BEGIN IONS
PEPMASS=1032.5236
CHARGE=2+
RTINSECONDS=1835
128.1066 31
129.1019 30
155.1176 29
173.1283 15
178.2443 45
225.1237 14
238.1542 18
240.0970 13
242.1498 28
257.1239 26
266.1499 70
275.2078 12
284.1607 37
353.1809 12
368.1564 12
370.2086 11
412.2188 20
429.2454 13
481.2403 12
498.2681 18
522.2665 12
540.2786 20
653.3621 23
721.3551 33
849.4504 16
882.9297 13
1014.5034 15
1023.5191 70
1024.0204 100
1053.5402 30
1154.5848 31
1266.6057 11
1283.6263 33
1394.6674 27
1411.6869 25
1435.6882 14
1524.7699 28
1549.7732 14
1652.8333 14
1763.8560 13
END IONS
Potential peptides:
#1 [Acetyl]-LQQQLQETGFKGEEMKK (confidence 55%)
#2 anything else (confidence 45%)
Explained peaks:
| m/z | ion |
|---|---|
| 128.1066 | a1 |
| 129.1019 | y1-H2O |
| 242.1498 | int QL |
| 257.1239 | int QQ |
| 266.1499 | b2-H2O |
| 275.2078 | y2 |
| 284.1607 | b2 |
| 370.2086 | int QQL |
| 412.2188 | b3 |
| 498.2681 | int QQQL |
| 522.2665 | b4-H2O |
| 540.2786 | b4 |
| 653.3621 | b5 |
| 721.3551 | y6 |
| 849.4504 | y7 |
| 1023.5191 | precursor-H2O++ |
| 1024.0204 | precursor-NH3++ |
| 1053.5402 | y9 |
| 1154.5848 | y10 |
| 1266.6057 | y11-NH3 |
| 1283.6263 | y11 |
| 1394.6674 | y12-NH3 |
| 1411.6869 | y12 |
| 1524.7699 | y13 |
| 1652.8333 | y14 |
| 1763.8560 | y15-NH3 |

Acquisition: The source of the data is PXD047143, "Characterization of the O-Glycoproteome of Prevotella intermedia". The sample material stems from Prevotella intermedia ATCC 25611 = DSM 20706. Enzyme used for proteolysis: trypsin. Instrument: Orbitrap Fusion Lumos.